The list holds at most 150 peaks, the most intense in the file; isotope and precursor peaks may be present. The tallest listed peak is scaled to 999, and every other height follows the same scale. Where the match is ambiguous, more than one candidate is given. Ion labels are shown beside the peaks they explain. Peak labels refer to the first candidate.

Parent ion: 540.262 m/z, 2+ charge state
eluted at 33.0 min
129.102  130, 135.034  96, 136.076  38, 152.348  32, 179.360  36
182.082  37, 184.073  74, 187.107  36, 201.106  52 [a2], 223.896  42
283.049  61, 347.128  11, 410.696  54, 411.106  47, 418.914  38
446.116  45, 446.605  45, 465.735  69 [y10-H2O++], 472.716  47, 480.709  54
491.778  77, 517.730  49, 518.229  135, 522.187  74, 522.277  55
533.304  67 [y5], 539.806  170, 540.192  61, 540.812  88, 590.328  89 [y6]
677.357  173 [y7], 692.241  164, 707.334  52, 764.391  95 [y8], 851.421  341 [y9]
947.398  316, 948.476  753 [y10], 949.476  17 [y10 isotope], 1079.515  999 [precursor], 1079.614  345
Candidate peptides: {"MPSSSGSARSL": "99%"}
Mods: none
Formula: C42H74N14O17S
Share of listed intensity explained: 51%
Protein match: Dual specificity protein phosphatase 10 (DUSP10, Q9Y6W6)
Position in protein: 61-71
Species: Homo sapiens
Order taken from the database: S7-L11

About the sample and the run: Sample species: Homo sapiens. Conditions of this sample: material: primary tumor tissue (colon); clinical group: mucinous adenocarcinoma; extract: HLA class I peptides (W6/32 immunoprecipitation). Measurement was carried out with no protease digestion. Tandem mass spectra were obtained on Orbitrap Ascend.